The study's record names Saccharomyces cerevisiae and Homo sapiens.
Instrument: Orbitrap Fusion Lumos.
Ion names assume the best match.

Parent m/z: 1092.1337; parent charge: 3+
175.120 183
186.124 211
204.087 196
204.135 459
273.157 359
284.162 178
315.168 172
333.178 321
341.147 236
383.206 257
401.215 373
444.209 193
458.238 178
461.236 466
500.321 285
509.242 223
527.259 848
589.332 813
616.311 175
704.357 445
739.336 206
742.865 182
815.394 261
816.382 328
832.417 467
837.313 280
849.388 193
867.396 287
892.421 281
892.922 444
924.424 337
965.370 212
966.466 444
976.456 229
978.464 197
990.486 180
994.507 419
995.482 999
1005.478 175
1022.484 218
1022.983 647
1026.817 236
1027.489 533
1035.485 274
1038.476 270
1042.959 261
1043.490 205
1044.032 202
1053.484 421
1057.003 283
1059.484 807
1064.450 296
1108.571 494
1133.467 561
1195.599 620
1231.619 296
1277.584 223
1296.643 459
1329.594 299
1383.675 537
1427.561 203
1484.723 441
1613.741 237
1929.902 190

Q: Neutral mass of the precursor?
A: A neutral mass of 3273.379 Da follows from (m/z − 1.00728) × 3.

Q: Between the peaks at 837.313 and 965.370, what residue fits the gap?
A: The observed gap, 128.057, agrees with the residue mass of glutamine (Q), 128.059.

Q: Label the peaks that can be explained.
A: y2 +GK = 204.135 | y3 +E = 333.178 | y4 +Q = 461.236 | y5 +K = 589.332 | y6 +D = 704.357 | y7 +Q = 832.417 | y8 +Y = 995.482 | y9 +L = 1108.571 | y10 +S = 1195.599 | y11 +T = 1296.643 | y12 +S = 1383.675 | y13 +T = 1484.723 | y13(2+) = 742.865 | y14(2+) +M(ox) = 816.382 | y16(2+) +SE = 924.424 | y18(2+) +PV = 1022.484 | b3 +SGK = 273.157 | b4 +Q = 401.215 | b5 +G = 458.238 | b8 +S(ph)PD = 837.313 | b9 +Q = 965.370 | b10 +V = 1064.450 | b13 +S(ph)PV = 1427.561 | y2-18 = 186.124 | y3-18 = 315.168 | y4-17 = 444.209 | y7-17 = 815.394 | y8-17 = 978.464 | y14-18 = 1613.741 | y16-64(2+) = 892.421 | y18-64(2+) = 990.486 | y19-98(2+) = 1057.003 | b4-18 = 383.206 | b6-98 = 527.259 | b8-98 = 739.336 | b9-98 = 867.396 | b10-98 = 966.466 | b11-98 = 1133.467 | b13-98 = 1329.594 | precursor-98(3+) = 1059.484 | int PVS = 284.162 | int PDQ = 341.147 | y16-64(2+) isotope = 892.922

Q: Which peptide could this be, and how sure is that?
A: SGKQGS(ph)PDQVS(ph)PVSEM(ox)TSTSLYQDKQEGK, confident

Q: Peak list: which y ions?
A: y2, y3, y4, y5, y6, y7, y8, y9, y10, y11, y12, y13, y14, y16 and y18.

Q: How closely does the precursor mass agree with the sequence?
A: Calc. m/z 1092.1335, error +0.2 ppm.

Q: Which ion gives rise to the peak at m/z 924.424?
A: The peak at m/z 924.424 belongs to y16(2+), i.e. the last 16 residues (SEMTSTSLYQDKQEGK), charge 2+.